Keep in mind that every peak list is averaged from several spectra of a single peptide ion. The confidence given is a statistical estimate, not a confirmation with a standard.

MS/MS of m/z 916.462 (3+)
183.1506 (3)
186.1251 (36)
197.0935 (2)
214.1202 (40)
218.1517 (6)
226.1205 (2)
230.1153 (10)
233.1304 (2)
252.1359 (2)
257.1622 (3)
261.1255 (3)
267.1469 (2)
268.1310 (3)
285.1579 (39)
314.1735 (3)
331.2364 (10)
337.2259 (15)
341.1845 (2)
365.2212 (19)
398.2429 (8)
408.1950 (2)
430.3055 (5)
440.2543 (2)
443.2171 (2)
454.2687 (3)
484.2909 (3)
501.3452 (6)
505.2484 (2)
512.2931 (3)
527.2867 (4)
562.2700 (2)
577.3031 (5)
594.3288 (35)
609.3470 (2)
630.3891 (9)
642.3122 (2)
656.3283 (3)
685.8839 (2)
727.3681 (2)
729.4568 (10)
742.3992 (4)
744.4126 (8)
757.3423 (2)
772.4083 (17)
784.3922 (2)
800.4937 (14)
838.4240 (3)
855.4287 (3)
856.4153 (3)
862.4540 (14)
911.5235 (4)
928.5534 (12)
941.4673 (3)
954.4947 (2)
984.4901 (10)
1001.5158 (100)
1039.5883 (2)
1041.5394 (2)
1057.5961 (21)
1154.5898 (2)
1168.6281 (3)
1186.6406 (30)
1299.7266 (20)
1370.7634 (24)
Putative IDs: {"NKELM[Oxidation]DNM[Oxidation]RNVALEEQAVEAVLAK": "almost certain"}
Modifications: oxidation on M5 and oxidation on M8 | Elemental formula: C114H195N33O41S2 | Calculated monoisotopic mass: 2746.3630 Da | Bond coverage: 12 of 23 | From protein: Trigger factor (tig, P0A850) | Residues the ladder does not order: N1-V11, A23-K24
Fragment ions:
ion	m/z
y2	218.15
b2-NH3	226.12
NVA internal	285.16
ALE internal	314.17
y3	331.24
NVAL internal	398.24
y4	430.31
ALEE internal	443.22
y5	501.35
y6	630.39
y13++	685.88
y7	729.46
y8	800.49
y9-NH3	911.52
y9	928.55
y10-H2O	1039.59
y10	1057.60
y11-H2O	1168.63
y11	1186.64
y12	1299.73
y13	1370.76

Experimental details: The origin of the sample is Escherichia coli. MS2 fragmentation method: HCD.